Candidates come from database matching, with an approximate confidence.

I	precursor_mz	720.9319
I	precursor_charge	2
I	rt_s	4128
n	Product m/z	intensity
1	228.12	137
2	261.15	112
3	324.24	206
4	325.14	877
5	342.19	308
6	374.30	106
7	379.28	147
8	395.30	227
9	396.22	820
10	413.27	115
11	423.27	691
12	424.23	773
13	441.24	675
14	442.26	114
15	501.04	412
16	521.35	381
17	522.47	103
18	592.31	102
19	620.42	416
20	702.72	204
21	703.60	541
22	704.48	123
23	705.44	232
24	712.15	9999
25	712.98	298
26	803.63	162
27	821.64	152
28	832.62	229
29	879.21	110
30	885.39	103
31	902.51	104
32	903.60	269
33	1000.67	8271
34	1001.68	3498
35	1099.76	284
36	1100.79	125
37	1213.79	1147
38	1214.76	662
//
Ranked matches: {"QVNVPAIVVFLNK": "almost certain"}
PTMs: none
Molecular formula: C68H113N17O17
Calculated monoisotopic mass: 1439.8500 Da
Mass error: -0.5 ppm
Explained peaks: y2 +NK at 261.15, y3 +L at 374.30, y5 +VF at 620.42, y7 +IV at 832.62, y9 +PA at 1000.67, y9++ at 501.04, y10 +V at 1099.76, y11 +N at 1213.79, b3 +QVN at 342.19, b4 +V at 441.24, b3-H2O at 324.24, b3-NH3 at 325.14, b4-H2O at 423.27, b4-NH3 at 424.23, b6-NH3 at 592.31, b7-NH3 at 705.44, precursor-H2O++ at 712.15, b4 isotope at 442.26, y9 isotope at 1001.68, y10 isotope at 1100.79, y11 isotope at 1214.76

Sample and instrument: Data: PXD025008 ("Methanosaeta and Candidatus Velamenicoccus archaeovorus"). Conditions of this sample: run type: fraction series; organism: Methanosaeta and Candidatus Velamenicoccus archaeovorus (enrichment culture); material: cells; medium: methanogenic medium with limonene as carbon source; extract: 10 000 S pellet (10kS cells); fraction: gel slice 02. Peptides were generated by digestion with trypsin. Acquired on LTQ Orbitrap Velos with CID. Fragment m/z values are accurate only to about 0.5.